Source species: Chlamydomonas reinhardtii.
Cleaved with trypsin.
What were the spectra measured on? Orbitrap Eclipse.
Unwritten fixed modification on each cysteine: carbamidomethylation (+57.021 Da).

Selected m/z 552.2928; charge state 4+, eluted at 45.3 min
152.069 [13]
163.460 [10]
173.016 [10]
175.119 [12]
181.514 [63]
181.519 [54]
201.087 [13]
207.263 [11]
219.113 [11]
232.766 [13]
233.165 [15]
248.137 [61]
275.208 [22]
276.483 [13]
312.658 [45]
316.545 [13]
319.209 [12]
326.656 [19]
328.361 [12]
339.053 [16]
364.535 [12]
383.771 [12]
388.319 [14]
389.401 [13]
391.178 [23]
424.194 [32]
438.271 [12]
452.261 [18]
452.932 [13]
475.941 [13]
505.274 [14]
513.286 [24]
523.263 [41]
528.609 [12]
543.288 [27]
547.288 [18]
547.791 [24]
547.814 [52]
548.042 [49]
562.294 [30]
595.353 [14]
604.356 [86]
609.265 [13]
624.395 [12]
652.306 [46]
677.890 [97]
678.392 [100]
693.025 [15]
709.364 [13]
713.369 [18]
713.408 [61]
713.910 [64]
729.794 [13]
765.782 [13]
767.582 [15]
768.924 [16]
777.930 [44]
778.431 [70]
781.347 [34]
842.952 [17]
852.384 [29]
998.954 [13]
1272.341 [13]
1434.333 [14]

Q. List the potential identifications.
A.
#1 TAHNVEEAFINTAKEIYKK | 99%

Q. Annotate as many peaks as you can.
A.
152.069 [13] ?
163.460 [10] ?
173.016 [10] ?
175.119 [12] ?
181.514 [63] ?
181.519 [54] ?
201.087 [13] internal-EA
207.263 [11] ?
219.113 [11] internal-AF
232.766 [13] ?
233.165 [15] ?
248.137 [61] ?
275.208 [22] y2
276.483 [13] ?
312.658 [45] ?
316.545 [13] ?
319.209 [12] ?
326.656 [19] b6²⁺
328.361 [12] ?
339.053 [16] ?
364.535 [12] ?
383.771 [12] ?
388.319 [14] ?
389.401 [13] ?
391.178 [23] b7²⁺
424.194 [32] b4
438.271 [12] y3
452.261 [18] y11³⁺
452.932 [13] ?
475.941 [13] y12³⁺
505.274 [14] ?
513.286 [24] ?
523.263 [41] b5
528.609 [12] ?
543.288 [27] ?
547.288 [18] ?
547.791 [24] p-H2O⁴⁺
547.814 [52] y9²⁺
548.042 [49] p-NH3⁴⁺
562.294 [30] ?
595.353 [14] y10-H2O²⁺
604.356 [86] y10²⁺
609.265 [13] ?
624.395 [12] ?
652.306 [46] b6
677.890 [97] y11²⁺
678.392 [100] y11²⁺ iso1
693.025 [15] ?
709.364 [13] ?
713.369 [18] ?
713.408 [61] y12²⁺
713.910 [64] y12²⁺ iso1
729.794 [13] ?
765.782 [13] ?
767.582 [15] ?
768.924 [16] y13-H2O²⁺
777.930 [44] y13²⁺
778.431 [70] y13²⁺ iso1
781.347 [34] b7
842.952 [17] ?
852.384 [29] b8
998.954 [13] ?
1272.341 [13] ?
1434.333 [14] ?

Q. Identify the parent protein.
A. GTP-binding protein YPTC4 (YPTC4, Q39570), residues 152 to 170 (not unique: other genes encoding it, 1).

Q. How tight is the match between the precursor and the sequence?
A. With a calculated m/z of 552.2930, the error comes to -0.4 ppm.